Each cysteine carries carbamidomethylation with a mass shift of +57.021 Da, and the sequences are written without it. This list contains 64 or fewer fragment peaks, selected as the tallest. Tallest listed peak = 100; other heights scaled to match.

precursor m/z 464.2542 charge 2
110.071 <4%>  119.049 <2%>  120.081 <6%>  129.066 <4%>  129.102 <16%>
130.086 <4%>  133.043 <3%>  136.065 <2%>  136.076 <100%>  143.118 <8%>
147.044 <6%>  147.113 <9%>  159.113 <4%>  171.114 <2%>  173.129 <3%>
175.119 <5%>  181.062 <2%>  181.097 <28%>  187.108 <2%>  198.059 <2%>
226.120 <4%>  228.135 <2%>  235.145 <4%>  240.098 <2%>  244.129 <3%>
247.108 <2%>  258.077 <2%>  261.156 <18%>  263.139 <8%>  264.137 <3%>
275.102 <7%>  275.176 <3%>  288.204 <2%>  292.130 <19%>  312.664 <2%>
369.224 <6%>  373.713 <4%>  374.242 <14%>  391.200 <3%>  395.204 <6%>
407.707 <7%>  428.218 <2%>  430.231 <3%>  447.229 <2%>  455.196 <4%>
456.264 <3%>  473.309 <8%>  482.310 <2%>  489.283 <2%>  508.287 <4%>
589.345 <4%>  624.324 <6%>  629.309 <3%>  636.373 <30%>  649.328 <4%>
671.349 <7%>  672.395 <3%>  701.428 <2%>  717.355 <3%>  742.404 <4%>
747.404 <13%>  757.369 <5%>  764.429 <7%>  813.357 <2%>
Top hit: YQYVINK - 90%
Mods: none; Mass error: +8.3 ppm; Matched intensity: 59%; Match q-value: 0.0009; Protein: CTP synthase 1 (Ctps1, P70698); Residues: 94-100; Taxon: Mus musculus; Precursor neutral mass: 926.494 Da; Specificity: one end was not made by the enzyme; Order not shown by the fragments: none
Assigned peaks:
ion	m/z
y1-H2O	129.10
y1-NH3	130.09
immonium Y	136.08
y1	147.11
internal-IN	228.14
internal-YV-CO	235.15
y2-NH3	244.13
y2	261.16
internal-YV	263.14
a2	264.14
b2-NH3	275.10
b2	292.13
y3	374.24
internal-QYV	391.20
b3	455.20
y4	473.31
y5	636.37
y6-NH3	747.40
y6	764.43

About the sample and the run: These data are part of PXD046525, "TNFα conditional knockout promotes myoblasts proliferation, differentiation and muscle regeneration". Source species: Mus musculus. Conditions of this sample: material: primary myoblasts; genotype: floxed control (Tnf flox); time: 2 days differentiation; extract: cytoplasmic protein fraction. Proteolysis was carried out with trypsin. These are HCD spectra acquired on Orbitrap Exploris 480.